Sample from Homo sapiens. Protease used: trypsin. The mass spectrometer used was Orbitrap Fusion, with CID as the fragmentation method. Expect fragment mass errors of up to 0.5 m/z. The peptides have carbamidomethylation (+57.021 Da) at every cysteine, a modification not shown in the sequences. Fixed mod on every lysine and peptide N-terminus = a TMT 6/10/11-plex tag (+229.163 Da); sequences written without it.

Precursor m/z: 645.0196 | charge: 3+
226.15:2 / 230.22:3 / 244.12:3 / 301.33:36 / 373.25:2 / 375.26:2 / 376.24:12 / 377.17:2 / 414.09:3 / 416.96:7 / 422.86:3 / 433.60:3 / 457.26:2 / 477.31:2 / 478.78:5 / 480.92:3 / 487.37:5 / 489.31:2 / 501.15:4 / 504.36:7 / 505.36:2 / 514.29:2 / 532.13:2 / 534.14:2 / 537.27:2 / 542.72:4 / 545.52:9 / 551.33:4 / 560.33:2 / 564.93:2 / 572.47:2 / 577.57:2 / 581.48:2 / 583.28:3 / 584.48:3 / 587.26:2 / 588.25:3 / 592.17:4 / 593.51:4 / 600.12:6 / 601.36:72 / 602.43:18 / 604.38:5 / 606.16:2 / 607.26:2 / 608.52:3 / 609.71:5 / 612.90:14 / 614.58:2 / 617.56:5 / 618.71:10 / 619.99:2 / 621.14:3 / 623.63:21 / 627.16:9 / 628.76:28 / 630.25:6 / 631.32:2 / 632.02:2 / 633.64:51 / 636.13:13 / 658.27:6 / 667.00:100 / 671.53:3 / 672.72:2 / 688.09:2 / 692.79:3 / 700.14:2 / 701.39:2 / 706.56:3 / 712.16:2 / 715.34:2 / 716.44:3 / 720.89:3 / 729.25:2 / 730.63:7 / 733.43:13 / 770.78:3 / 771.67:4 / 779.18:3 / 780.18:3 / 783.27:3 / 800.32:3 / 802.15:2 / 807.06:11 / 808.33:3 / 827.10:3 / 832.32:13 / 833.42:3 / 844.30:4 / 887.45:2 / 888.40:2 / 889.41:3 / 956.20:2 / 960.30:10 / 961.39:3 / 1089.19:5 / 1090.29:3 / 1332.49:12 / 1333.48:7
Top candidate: NLFEVQENEPQK
Confidence: secure
Calculated mass: 1932.0358 Da | Intensity explained: 45% | Protein: Voltage-dependent calcium channel subunit alpha-2/delta-2 (CACNA2D2, Q9NY47) | Location: 103-114
Explained peaks: b9 2+ 667.00 | y3 601.36 | y3 2+ 301.33 | b5 832.32 | b4 733.43 | b9 1332.49 | y1 376.24 | b6 960.30 | b7 2+ 545.52 | y2 504.36 | b9 13C 1333.48 | b3 604.38 | y5 844.30 | y7 2+ 551.33 | b6 13C 961.39 | b5 13C 833.42 | y2 13C 505.36 | y1 13C 377.17 | b2 457.26